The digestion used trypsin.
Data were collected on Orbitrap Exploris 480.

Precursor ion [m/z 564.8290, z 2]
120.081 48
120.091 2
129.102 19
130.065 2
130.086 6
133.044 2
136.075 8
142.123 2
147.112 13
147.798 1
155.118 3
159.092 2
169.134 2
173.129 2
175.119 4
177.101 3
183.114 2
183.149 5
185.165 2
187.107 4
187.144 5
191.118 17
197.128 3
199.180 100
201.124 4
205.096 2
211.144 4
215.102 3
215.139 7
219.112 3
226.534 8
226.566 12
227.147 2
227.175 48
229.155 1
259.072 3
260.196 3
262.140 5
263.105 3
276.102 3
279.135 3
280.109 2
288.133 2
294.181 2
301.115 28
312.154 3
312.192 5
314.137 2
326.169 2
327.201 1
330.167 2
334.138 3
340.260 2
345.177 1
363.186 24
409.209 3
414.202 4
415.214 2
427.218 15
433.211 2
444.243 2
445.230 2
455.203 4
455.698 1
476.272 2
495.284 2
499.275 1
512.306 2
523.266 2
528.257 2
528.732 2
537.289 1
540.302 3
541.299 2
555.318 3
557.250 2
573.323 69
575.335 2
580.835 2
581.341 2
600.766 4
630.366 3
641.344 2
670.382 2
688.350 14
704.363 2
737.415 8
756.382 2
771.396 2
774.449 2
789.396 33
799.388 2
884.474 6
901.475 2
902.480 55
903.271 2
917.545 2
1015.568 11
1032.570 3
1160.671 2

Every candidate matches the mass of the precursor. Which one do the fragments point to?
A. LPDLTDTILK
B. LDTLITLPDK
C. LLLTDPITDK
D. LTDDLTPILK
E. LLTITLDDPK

C, that is, LLLTDPITDK. How many b and y ions match? 7 for A, 5 for B, 11 for C, 6 for D and 5 for E.

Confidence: confident, 99%
Ions assigned: 147.112 [y1] | 262.140 [y2] | 363.186 [y3] | 476.272 [y4] | 573.323 [y5] | 688.350 [y6] | 789.396 [y7] | 902.480 [y8] | 1015.568 [y9] | 227.175 [b2] | 340.260 [b3] | 129.102 [y1-H2O] | 130.086 [y1-NH3] | 345.177 [y3-H2O] | 555.318 [y5-H2O] | 884.474 [y8-H2O] | 199.180 [a2] | 183.149 [internal PI-CO] | 187.144 [internal LT-CO] | 197.128 [internal LT-H2O] | 211.144 [internal PI] | 215.139 [internal LT] | 294.181 [internal PIT-H2O] | 312.154 [internal LTD-H2O] | 312.192 [internal PIT] | 326.169 [internal DPI] | 330.167 [internal LTD] | 427.218 [internal LTDP]